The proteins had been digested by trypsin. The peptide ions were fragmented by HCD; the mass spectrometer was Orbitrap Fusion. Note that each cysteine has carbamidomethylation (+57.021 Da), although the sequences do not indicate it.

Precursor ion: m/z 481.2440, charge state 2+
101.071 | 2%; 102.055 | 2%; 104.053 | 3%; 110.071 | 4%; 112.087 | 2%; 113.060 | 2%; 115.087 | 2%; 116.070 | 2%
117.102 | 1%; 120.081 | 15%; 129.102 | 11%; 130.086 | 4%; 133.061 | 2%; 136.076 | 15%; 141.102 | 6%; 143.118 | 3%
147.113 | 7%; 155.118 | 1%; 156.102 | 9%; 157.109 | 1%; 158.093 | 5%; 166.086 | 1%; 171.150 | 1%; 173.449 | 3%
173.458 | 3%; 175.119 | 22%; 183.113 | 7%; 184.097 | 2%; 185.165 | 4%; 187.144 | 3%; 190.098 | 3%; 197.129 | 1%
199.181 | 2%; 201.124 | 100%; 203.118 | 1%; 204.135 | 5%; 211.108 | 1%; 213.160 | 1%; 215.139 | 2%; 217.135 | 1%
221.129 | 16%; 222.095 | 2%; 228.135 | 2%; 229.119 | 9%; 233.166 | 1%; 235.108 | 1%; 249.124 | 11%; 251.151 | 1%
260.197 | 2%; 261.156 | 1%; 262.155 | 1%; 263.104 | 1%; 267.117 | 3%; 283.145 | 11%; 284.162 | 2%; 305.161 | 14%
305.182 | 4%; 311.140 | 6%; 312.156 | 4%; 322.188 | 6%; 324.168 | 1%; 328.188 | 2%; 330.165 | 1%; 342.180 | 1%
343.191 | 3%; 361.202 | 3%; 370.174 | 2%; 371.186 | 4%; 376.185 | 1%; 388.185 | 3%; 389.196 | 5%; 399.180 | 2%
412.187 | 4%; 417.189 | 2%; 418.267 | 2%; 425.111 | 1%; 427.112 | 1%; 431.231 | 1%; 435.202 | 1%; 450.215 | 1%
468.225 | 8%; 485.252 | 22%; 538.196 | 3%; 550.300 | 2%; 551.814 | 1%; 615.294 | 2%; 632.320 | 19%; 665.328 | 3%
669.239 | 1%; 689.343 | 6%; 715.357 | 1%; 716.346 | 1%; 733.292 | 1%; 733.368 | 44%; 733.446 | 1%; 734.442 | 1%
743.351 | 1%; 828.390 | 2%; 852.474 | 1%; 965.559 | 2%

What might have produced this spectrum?
  DITFYFR, probability 0.99

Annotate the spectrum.
imm R-NH3 = 112.09, imm F = 120.08, imm Y = 136.08, y_1-H2O = 157.11, y_1-NH3 = 158.09, y_1 = 175.12, internal IT-CO = 187.14, internal IT-H2O = 197.13, a_2 = 201.12, b_2-H2O = 211.11, internal IT = 215.14, internal TF-CO = 221.13, b_2 = 229.12, internal TF = 249.12, internal FY-CO = 283.15, y_2-NH3 = 305.16, internal FY = 311.14, b_3-H2O = 312.16, y_2 = 322.19, b_3 = 330.17, internal TFY = 412.19, y_3-NH3 = 468.23, y_3 = 485.25, y_4-NH3 = 615.29, y_4 = 632.32, y_5-H2O = 715.36, y_5-NH3 = 716.35, y_5 = 733.37

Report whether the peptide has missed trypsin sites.
It has none.

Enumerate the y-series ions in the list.
y1, y2, y3, y4 and y5.